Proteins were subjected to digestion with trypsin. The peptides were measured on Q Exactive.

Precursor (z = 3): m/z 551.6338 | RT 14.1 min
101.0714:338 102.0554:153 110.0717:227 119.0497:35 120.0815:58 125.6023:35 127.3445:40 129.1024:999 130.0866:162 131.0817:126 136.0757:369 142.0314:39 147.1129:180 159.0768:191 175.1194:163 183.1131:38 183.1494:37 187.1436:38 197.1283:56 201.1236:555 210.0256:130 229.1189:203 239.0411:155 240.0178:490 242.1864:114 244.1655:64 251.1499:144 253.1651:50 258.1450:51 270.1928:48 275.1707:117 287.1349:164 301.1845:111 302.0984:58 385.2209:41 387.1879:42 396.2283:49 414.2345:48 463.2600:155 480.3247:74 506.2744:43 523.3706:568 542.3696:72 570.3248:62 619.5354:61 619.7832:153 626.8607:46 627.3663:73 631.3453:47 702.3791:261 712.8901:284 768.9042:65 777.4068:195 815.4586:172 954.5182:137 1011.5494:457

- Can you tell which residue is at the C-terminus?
  Lysine [K].

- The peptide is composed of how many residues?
  The peptide is 16 residues long.

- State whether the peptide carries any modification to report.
  Negative.

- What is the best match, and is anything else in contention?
  VEGDLKGPEADIKGPK (high, 99%)

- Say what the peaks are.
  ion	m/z
imm. E	102.0554
y1-H2O	129.1024
y1-NH3	130.0866
y1	147.1129
a2	201.1236
b2	229.1189
y2	244.1655
a3	258.1450
y3	301.1845
internal EGD	302.0984
internal GDLK	414.2345
y10(2+)	506.2744
y5	542.3696
y11(2+)	570.3248
y12(2+)	626.8607
y14(2+)	712.8901
y15-NH3(2+)	768.9042
y15(2+)	777.4068
y9	954.5182
y10	1011.5494